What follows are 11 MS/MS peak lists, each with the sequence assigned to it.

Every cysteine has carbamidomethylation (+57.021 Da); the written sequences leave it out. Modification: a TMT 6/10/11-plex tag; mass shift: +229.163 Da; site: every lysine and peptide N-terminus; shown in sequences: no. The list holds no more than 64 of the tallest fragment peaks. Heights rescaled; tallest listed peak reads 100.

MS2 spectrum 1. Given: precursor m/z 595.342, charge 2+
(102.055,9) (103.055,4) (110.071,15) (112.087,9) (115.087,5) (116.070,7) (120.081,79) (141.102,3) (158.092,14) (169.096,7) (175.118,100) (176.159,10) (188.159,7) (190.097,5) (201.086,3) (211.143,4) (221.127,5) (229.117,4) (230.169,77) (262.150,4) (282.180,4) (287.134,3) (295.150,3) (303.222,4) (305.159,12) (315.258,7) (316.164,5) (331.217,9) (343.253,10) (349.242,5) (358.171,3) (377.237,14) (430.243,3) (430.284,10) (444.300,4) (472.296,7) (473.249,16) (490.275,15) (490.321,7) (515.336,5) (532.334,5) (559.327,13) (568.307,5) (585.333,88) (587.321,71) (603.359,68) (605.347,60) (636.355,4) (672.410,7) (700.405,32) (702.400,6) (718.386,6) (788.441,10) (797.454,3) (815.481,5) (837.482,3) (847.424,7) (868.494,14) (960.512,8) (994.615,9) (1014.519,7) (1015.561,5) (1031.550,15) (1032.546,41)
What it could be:
1. LEDIPAFR 99%
Modified residues: only the fixed ones
Elemental formula: C52[13C]4H89N12[15N]O15
Monoisotopic mass: 1188.6706 Da
Matched intensity: 60%
Source protein: Diacylglycerol kinase (NEMVEDRAFT_v1g172662, A7SNX6)
Matched peaks: 102.055: E immonium, 112.087: R-NH3 immonium, 120.081: F immonium, 141.102: internal PA-CO, 158.092: y1-NH3+, 169.096: internal PA, 175.118: y1+, 211.143: internal IP, 229.117: internal DI, 230.169: intact tag, 282.180: internal IPA, 305.159: y2-NH3+, 315.258: a1+, 316.164: internal PAF, 343.253: b1+, 444.300: a2+, 472.296: b2+, 473.249: y4-NH3+, 490.275: y4+, 559.327: a3+, 587.321: b3+, 603.359: y5+, 672.410: a4+, 700.405: b4+, 718.386: y6+, 797.454: b5+, 847.424: y7+, 868.494: b6+, 1015.561: b7+

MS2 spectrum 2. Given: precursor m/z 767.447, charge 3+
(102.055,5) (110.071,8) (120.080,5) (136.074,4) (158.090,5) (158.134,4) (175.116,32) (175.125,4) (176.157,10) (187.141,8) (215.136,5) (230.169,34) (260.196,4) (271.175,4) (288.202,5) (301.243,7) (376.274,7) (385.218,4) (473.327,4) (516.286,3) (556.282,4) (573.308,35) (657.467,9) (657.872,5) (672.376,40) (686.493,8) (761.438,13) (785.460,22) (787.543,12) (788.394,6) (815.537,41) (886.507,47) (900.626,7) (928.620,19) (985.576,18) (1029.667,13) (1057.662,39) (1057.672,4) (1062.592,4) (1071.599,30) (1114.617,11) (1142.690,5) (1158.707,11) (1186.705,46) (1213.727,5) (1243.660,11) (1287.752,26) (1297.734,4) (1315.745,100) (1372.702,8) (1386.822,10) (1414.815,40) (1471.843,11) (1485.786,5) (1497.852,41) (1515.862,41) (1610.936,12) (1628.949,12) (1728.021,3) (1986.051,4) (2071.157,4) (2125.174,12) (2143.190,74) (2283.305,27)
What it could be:
1. VKELEEEVTLVGNNLR 99%
Modified residues: only the fixed ones
Elemental formula: C95[13C]8H176N24[15N]2O32
Monoisotopic mass: 2299.3153 Da
Matched intensity: 77%
Source protein: Tropomyosin (NEMVEDRAFT_v1g237239, Q6S5G5)
Matched peaks: 102.055: E immonium, 158.090: y1-NH3+, 175.116: y1+, 187.141: internal TL-CO, 215.136: internal TL, 230.169: intact tag, 271.175: y2-NH3+, 288.202: y2+, 301.243: a1+, 385.218: y3-NH3+, 516.286: y4+, 556.282: y5-NH3+, 573.308: y5+, 672.376: y6+, 686.493: b2+, 761.438: p-H2O+++, 785.460: y7+, 787.543: a3+, 815.537: b3+, 886.507: y8+, 900.626: a4+, 928.620: b4+, 985.576: y9+, 1029.667: a5+, 1057.662: b5+, 1114.617: y10+, 1158.707: a6+, 1186.705: b6+, 1243.660: y11+, 1287.752: a7+, 1297.734: b7-H2O+, 1315.745: b7+, 1372.702: y12+, 1386.822: a8+, 1414.815: b8+, 1485.786: y13+, 1497.852: b9-H2O+, 1515.862: b9+, 1610.936: b10-H2O+, 1628.949: b10+, 1728.021: b11+

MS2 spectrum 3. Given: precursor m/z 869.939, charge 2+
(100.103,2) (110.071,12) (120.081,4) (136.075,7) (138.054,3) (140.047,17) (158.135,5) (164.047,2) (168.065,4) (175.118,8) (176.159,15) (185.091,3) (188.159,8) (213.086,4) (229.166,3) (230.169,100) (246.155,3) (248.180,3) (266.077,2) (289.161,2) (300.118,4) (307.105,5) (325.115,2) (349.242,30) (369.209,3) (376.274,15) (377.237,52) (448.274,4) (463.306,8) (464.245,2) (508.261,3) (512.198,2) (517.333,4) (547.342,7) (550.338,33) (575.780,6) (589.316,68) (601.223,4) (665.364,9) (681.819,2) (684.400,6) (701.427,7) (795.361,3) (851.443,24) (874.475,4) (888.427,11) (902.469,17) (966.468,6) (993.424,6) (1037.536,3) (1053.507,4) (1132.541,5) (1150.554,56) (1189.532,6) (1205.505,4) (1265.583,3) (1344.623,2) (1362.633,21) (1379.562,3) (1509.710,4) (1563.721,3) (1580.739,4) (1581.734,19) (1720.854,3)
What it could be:
1. FPDPSDWDSSK 99%
Modified residues: only the fixed ones
Elemental formula: C73[13C]8H117N15[15N]2O25
Monoisotopic mass: 1737.8616 Da
Matched intensity: 70%
Source protein: Mab21-like 2 (NEMVEDRAFT_v1g242056, A7S0T1)
Matched peaks: 120.081: F immonium, 185.091: internal PS, 213.086: internal PD, 230.169: intact tag, 300.118: internal DPS, 349.242: a1+, 376.274: y1+, 377.237: b1+, 463.306: y2+, 512.198: internal PDPSD, 550.338: y3+, 575.780: y8++, 589.316: b3+, 601.223: internal PSDWD, 665.364: y4+, 681.819: y10++, 851.443: y5+, 888.427: b6+, 966.468: y6+, 1053.507: y7+, 1132.541: y8-H2O+, 1150.554: y8+, 1189.532: b8+, 1265.583: y9+, 1344.623: y10-H2O+, 1362.633: y10+

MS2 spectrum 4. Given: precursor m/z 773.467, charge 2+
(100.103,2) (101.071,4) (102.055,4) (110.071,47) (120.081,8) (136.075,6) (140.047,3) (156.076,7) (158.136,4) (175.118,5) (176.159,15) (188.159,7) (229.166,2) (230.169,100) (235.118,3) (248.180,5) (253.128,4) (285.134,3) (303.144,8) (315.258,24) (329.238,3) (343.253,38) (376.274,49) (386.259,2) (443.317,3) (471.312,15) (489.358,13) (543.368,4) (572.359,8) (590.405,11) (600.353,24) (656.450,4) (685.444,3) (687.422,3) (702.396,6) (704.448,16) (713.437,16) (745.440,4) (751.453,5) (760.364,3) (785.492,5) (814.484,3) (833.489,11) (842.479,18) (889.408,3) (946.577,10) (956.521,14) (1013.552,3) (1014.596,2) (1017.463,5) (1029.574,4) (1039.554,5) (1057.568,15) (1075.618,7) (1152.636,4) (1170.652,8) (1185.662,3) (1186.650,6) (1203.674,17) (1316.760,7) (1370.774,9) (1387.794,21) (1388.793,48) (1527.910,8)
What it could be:
1. IQELENTIK 99%
Modified residues: only the fixed ones
Elemental formula: C63[13C]8H122N14[15N]2O21
Monoisotopic mass: 1544.9180 Da
Matched intensity: 63%
Source protein: Uncharacterized protein (NEMVEDRAFT_v1g232854, A7S833)
Matched peaks: 101.071: Q immonium, 102.055: E immonium, 230.169: intact tag, 315.258: a1+, 343.253: b1+, 376.274: y1+, 443.317: a2+, 471.312: b2+, 489.358: y2+, 572.359: a3+, 590.405: y3+, 600.353: b3+, 685.444: a4+, 687.422: y4-NH3+, 704.448: y4+, 713.437: b4+, 814.484: a5+, 833.489: y5+, 842.479: b5+, 946.577: y6+, 956.521: b6+, 1029.574: a7+, 1039.554: b7-H2O+, 1057.568: b7+, 1075.618: y7+, 1152.636: b8-H2O+, 1170.652: b8+, 1185.662: y8-H2O+, 1186.650: y8-NH3+, 1203.674: y8+

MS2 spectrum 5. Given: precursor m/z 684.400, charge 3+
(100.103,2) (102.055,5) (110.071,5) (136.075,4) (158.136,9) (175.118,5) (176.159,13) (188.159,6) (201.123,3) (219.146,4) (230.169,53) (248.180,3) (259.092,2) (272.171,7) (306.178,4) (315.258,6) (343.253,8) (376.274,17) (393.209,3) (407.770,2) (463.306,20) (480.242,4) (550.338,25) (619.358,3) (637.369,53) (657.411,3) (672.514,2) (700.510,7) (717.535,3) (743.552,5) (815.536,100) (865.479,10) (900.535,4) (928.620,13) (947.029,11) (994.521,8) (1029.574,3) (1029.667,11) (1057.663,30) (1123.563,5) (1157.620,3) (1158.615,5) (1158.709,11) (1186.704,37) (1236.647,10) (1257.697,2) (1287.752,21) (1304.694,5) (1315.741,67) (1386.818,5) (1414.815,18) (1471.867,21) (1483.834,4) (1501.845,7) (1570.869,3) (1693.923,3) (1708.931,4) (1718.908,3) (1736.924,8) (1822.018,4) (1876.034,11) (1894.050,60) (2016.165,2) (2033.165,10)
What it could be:
1. IKDLEEEVSSSK 99%
Modified residues: only the fixed ones
Elemental formula: C81[13C]12H158N17[15N]3O30
Monoisotopic mass: 2050.1766 Da
Matched intensity: 70%
Source protein: Uncharacterized protein (NEMVEDRAFT_v1g238216, A7RH34)
Matched peaks: 102.055: E immonium, 230.169: intact tag, 259.092: internal EE, 315.258: a1+, 343.253: b1+, 376.274: y1+, 463.306: y2+, 550.338: y3+, 619.358: y4-H2O+, 637.369: y4+, 672.514: a2+, 700.510: b2+, 815.536: b3+, 865.479: y6+, 928.620: b4+, 994.521: y7+, 1029.667: a5+, 1057.663: b5+, 1123.563: y8+, 1158.709: a6+, 1186.704: b6+, 1236.647: y9+, 1287.752: a7+, 1315.741: b7+, 1386.818: a8+, 1414.815: b8+, 1483.834: b9-H2O+, 1501.845: b9+, 1570.869: b10-H2O+, 1708.931: y11+

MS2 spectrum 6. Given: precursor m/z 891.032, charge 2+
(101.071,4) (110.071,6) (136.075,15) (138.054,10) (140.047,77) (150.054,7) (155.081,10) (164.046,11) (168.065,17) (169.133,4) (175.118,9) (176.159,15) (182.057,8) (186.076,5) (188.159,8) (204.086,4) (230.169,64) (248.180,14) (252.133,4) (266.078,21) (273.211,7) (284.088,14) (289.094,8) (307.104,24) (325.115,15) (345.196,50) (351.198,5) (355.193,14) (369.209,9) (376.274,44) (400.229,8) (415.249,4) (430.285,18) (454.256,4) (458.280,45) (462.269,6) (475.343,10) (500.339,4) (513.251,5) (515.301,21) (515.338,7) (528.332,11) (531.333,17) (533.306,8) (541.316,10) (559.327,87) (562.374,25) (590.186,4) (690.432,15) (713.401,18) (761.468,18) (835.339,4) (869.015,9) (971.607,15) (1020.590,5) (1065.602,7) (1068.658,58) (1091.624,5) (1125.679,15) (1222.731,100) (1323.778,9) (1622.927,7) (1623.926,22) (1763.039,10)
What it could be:
1. DLTPGPPLAQSVK 99%
Modified residues: only the fixed ones
Elemental formula: C75[13C]8H139N17[15N]2O23
Monoisotopic mass: 1780.0500 Da
Matched intensity: 59%
Source protein: BBSome complex member BBS1 (NEMVEDRAFT_v1g186039, A7S5W5)
Matched peaks: 101.071: Q immonium, 155.081: internal PG, 230.169: intact tag, 252.133: internal PGP, 345.196: b1+, 376.274: y1+, 430.285: a2+, 458.280: b2+, 462.269: internal PGPPL, 475.343: y2+, 531.333: a3+, 533.306: internal PGPPLA, 541.316: b3-H2O+, 559.327: b3+, 562.374: y3+, 690.432: y4+, 713.401: b5+, 761.468: y5+, 971.607: y7+, 1020.590: b8+, 1068.658: y8+, 1091.624: b9+, 1125.679: y9+, 1222.731: y10+, 1323.778: y11+

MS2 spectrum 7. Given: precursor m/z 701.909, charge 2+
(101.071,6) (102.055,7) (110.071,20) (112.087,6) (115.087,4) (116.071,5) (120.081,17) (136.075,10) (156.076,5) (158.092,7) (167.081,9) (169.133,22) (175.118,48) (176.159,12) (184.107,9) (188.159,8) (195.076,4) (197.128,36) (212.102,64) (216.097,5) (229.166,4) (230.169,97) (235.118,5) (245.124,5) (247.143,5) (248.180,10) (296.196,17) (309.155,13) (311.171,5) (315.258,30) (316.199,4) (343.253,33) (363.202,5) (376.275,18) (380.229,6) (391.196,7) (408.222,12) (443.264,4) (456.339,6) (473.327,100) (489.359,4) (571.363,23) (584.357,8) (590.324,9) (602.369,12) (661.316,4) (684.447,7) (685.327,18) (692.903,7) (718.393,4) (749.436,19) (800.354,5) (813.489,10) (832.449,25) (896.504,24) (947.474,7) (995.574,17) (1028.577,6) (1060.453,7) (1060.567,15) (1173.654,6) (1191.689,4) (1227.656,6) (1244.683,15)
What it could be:
1. IIDLESQLSR 99%
Modified residues: only the fixed ones
Elemental formula: C58[13C]4H108N15[15N]O20
Monoisotopic mass: 1401.8030 Da
Matched intensity: 37%
Source protein: Uncharacterized protein (NEMVEDRAFT_v1g114412, A7SDL3)
Matched peaks: 101.071: Q immonium, 102.055: E immonium, 112.087: R-NH3 immonium, 158.092: y1-NH3+, 175.118: y1+, 230.169: intact tag, 245.124: y2-NH3+, 315.258: a1+, 343.253: b1+, 456.339: b2+, 571.363: b3+, 590.324: y5+, 684.447: b4+, 692.903: p-H2O++, 813.489: b5+, 832.449: y7+, 947.474: y8+, 1028.577: b7+, 1060.567: y9+

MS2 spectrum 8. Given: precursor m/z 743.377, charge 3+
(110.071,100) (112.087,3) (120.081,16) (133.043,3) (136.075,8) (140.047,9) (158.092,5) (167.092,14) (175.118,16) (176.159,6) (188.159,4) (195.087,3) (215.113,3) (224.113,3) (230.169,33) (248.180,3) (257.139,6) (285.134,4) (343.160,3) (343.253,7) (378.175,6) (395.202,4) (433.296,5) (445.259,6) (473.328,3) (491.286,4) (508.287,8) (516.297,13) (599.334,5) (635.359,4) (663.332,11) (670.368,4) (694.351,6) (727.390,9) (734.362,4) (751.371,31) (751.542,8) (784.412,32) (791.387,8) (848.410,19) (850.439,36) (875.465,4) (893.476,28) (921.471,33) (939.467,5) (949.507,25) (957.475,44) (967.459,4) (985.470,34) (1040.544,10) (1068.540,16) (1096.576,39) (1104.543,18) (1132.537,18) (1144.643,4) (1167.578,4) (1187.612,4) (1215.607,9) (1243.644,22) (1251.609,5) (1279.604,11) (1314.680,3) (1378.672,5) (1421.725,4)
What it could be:
1. SGAAM[Oxidation]AGGHFFVVGGEIYGR 99%
Modified residues: oxidation on M5
Elemental formula: C97[13C]4H151N26[15N]O28S
Monoisotopic mass: 2227.1047 Da
Matched intensity: 85%
Source protein: Uncharacterized protein (NEMVEDRAFT_v1g231809, A7RHG1)
Matched peaks: 110.071: H immonium, 112.087: R-NH3 immonium, 120.081: F immonium, 136.075: Y immonium, 158.092: y1-NH3+, 167.092: internal GH-CO, 175.118: y1+, 195.087: internal GH, 215.113: y2-NH3+, 230.169: intact tag, 257.139: internal HF-CO, 285.134: internal HF, 343.160: internal VGGE, 378.175: y3-NH3+, 395.202: y3+, 445.259: b3+, 508.287: y4+, 516.297: b4+, 599.334: b5-CH4SO+, 663.332: b5+, 670.368: b6-CH4SO+, 694.351: y6+, 727.390: b7-CH4SO+, 734.362: b6+, 751.371: y7+, 784.412: b8-CH4SO+, 791.387: b7+, 848.410: b8+, 850.439: y8+, 921.471: b9-CH4SO+, 949.507: y9+, 957.475: a9+, 967.459: b9-H2O+, 985.470: b9+, 1068.540: b10-CH4SO+, 1096.576: y10+, 1104.543: a10+, 1132.537: b10+, 1215.607: b11-CH4SO+, 1243.644: y11+, 1251.609: a11+, 1279.604: b11+, 1314.680: b12-CH4SO+, 1378.672: b12+

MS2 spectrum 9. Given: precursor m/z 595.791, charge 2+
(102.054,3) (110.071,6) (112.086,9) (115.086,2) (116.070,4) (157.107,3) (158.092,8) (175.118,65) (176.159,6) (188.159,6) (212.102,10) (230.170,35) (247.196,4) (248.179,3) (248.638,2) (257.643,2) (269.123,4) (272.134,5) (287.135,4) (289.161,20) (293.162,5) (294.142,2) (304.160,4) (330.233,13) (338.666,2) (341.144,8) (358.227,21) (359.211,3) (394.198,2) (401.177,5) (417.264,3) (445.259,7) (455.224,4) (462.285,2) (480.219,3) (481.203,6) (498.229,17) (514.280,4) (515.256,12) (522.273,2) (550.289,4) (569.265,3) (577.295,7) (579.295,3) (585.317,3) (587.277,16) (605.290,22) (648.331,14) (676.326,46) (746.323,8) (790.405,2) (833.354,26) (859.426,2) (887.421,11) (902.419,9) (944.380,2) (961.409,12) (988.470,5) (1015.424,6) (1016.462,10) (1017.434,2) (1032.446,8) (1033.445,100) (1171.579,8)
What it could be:
1. EYGHADNR 95%
Modified residues: only the fixed ones
Elemental formula: C47[13C]4H76N15[15N]O17
Monoisotopic mass: 1189.5679 Da
Matched intensity: 31%
Source protein: EXPERA domain-containing protein (NEMVEDRAFT_v1g134340, A7SVP9)
Matched peaks: 102.054: E immonium, 110.071: H immonium, 112.086: R-NH3 immonium, 157.107: y1-H2O+, 158.092: y1-NH3+, 175.118: y1+, 230.170: intact tag, 272.134: y2-NH3+, 289.161: y2+, 359.211: b1+, 394.198: b5++, 522.273: b2+, 579.295: b3+, 587.277: p-NH3++, 902.419: b6+, 988.470: a7+, 1016.462: b7+

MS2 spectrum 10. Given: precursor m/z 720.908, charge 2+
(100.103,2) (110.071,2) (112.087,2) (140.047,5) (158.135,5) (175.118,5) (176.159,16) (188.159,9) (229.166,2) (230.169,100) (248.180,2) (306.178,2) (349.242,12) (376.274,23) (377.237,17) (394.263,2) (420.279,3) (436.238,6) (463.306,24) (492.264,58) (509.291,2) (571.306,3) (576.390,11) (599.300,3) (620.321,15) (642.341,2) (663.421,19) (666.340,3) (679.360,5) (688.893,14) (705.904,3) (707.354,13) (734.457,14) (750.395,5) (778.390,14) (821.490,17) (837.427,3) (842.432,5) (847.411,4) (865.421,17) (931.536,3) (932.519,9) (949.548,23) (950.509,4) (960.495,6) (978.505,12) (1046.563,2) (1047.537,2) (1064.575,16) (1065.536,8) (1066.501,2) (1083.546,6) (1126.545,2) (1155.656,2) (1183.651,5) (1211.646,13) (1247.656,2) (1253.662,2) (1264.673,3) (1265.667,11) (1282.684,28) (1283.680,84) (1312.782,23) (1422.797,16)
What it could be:
1. FDQSASLSK 99%
Modified residues: only the fixed ones
Elemental formula: C58[13C]8H107N13[15N]2O20
Monoisotopic mass: 1439.8026 Da
Matched intensity: 60%
Source protein: Tudor domain-containing protein (NEMVEDRAFT_v1g246510, A7SP53)
Matched peaks: 230.169: intact tag, 349.242: a1+, 376.274: y1+, 377.237: b1+, 463.306: y2+, 492.264: b2+, 576.390: y3+, 620.321: b3+, 663.421: y4+, 679.360: a4+, 707.354: b4+, 734.457: y5+, 750.395: a5+, 778.390: b5+, 821.490: y6+, 837.427: a6+, 847.411: b6-H2O+, 865.421: b6+, 931.536: y7-H2O+, 932.519: y7-NH3+, 949.548: y7+, 950.509: a7+, 960.495: b7-H2O+, 978.505: b7+, 1046.563: y8-H2O+, 1064.575: y8+, 1065.536: b8+

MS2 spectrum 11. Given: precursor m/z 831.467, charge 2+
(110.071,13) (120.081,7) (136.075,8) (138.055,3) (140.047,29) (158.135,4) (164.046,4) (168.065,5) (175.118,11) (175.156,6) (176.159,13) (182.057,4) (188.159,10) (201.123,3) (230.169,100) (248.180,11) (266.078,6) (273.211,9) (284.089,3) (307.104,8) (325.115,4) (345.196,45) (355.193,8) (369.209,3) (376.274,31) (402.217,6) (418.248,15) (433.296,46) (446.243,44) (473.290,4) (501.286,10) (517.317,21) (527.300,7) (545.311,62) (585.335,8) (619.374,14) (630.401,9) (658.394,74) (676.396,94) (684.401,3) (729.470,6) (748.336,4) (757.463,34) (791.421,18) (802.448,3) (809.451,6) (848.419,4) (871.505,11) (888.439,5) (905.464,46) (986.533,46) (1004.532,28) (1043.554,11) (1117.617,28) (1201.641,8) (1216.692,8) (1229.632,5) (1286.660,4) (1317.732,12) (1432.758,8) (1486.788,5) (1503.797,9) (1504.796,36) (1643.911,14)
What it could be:
1. DTVLVNDGWGK 99%
Modified residues: only the fixed ones
Elemental formula: C69[13C]8H122N16[15N]2O22
Monoisotopic mass: 1660.9190 Da
Matched intensity: 74%
Matched peaks: 201.123: internal TV, 230.169: intact tag, 345.196: b1+, 376.274: y1+, 418.248: a2+, 433.296: y2+, 446.243: b2+, 517.317: a3+, 527.300: b3-H2O+, 545.311: b3+, 619.374: y3+, 630.401: a4+, 658.394: b4+, 676.396: y4+, 729.470: a5+, 757.463: b5+, 791.421: y5+, 871.505: b6+, 888.439: y6-NH3+, 905.464: y6+, 986.533: b7+, 1004.532: y7+, 1043.554: b8+, 1117.617: y8+, 1201.641: a9+, 1216.692: y9+, 1229.632: b9+, 1286.660: b10+, 1317.732: y10+

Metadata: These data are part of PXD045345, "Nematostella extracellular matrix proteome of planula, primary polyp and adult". The sample originates from Nematostella vectensis. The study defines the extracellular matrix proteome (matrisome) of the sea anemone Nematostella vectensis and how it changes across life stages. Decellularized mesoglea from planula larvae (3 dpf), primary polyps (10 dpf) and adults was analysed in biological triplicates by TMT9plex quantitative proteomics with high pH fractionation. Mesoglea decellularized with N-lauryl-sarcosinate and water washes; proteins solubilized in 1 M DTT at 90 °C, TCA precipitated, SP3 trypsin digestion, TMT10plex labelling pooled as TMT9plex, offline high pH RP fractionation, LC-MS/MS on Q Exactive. Digested with trypsin. The spectra were recorded on Q Exactive.